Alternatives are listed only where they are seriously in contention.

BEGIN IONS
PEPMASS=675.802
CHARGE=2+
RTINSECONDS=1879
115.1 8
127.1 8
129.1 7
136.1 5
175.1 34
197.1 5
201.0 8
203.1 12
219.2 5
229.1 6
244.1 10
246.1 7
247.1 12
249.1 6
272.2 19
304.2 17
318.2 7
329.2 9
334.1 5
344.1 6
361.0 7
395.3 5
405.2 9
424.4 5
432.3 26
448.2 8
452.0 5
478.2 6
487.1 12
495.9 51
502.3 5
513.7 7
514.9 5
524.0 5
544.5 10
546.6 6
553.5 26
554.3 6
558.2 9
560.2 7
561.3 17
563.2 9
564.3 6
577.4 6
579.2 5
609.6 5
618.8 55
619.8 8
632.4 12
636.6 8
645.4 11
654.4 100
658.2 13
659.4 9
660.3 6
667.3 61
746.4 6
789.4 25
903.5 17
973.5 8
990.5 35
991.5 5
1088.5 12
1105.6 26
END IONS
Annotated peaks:
| m/z | ion |
|---|---|
| 618.8 | y10²⁺ |
| 495.9 | y8²⁺ |
| 990.5 | y8 |
| 175.1 | y1 |
| 1105.6 | y9 |
| 553.5 | y9²⁺ |
| 432.3 | y3 |
| 789.4 | y6 |
| 304.2 | y2 |
| 903.5 | y7 |
| 561.3 | y4 |
| 1088.5 | y9-NH3 |
| 115.1 | b1 |
| 973.5 | y8-NH3 |
| 448.2 | b4 |
| 246.1 | b2 |
| 361.0 | b3 |
| 344.1 | b3-NH3 |
| 229.1 | b2-NH3 |
| 991.5 | y8 isotope |
| 395.3 | y6²⁺ |
Suggested sequence: [+43.0058]-AMDSNDLEKER (0.80)
Observed mass: 1349.589 Da

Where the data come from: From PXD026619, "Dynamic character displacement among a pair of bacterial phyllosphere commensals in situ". The study covers Rhizobium sp. Leaf68 and Sphingomonas sp. Leaf257. Cleaved with trypsin. Data were collected with HCD fragmentation on Orbitrap Fusion. Fragments were measured at unit resolution, so match them within 0.5 m/z.